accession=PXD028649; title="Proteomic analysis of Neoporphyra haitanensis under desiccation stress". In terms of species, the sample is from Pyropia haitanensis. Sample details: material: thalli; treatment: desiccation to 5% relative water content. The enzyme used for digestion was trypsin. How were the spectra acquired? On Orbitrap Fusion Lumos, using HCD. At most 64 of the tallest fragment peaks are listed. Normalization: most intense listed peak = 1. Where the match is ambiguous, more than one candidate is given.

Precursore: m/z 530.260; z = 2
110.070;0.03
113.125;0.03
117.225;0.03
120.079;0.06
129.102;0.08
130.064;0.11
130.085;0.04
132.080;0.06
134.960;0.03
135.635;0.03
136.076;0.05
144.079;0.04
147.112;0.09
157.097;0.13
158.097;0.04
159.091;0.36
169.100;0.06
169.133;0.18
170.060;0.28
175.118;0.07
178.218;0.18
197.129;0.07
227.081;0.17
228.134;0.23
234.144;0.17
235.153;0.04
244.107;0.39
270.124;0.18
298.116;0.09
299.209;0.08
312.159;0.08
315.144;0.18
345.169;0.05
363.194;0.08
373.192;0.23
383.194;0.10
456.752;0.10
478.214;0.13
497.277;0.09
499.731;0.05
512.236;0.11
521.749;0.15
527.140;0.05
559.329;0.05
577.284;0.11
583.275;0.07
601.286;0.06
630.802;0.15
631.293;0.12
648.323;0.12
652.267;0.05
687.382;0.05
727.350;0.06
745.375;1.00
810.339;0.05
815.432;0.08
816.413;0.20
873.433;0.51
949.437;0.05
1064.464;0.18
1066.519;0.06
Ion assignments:
147.11: y1
234.14: y2
363.19: y3
478.21: y4
577.28: y5
648.32: y6
745.38: y7
373.19: y7++
816.41: y8
873.43: y9
244.11: b2
315.14: b3
129.10: y1-H2O
130.09: y1-NH3
631.29: y6-NH3
727.35: y7-H2O
521.75: prec-NH3++
383.19: int. PAVD
512.24: int. PAVDE
159.09: imm(W)
Potential peptides: {"WGAPAVDESK": "high"}
Theoretical neutral mass: 1058.5033 Da
Explained intensity: 55%
Backbone bonds with an ion: 9 of 9
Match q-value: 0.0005